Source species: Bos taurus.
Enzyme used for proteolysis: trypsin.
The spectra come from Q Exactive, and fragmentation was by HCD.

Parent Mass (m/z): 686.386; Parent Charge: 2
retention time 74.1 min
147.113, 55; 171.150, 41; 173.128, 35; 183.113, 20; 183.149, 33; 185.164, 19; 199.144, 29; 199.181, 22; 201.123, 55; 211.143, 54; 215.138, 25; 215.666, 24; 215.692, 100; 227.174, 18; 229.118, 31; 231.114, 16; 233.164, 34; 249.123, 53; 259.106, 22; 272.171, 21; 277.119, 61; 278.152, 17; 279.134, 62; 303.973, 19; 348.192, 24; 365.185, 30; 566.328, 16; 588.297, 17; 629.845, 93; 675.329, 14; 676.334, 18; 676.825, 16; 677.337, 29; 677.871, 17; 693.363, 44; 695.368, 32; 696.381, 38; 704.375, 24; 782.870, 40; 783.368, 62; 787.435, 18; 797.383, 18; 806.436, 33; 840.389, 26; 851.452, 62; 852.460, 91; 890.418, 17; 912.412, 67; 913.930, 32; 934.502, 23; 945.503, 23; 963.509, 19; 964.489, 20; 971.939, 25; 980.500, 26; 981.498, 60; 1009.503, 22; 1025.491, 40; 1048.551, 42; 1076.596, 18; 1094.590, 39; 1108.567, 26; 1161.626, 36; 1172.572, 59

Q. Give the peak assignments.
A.
147.113 y1
278.152 y2
365.185 y3
693.363 y6
806.436 y7
934.502 y8
1048.551 y9
1161.626 y10
629.845 y11(2+)
211.143 b2
566.328 b5
676.334 y6-NH3
1076.596 b10-H2O
183.149 a2
677.871 precursor-NH3(2+)

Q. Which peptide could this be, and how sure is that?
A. LPLNQISQISMK
P(correct): 99%

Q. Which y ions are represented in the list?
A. y1, y2, y3, y6, y7, y8, y9, y10 and y11.

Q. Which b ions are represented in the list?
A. b2 and b5.

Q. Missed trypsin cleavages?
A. There are none.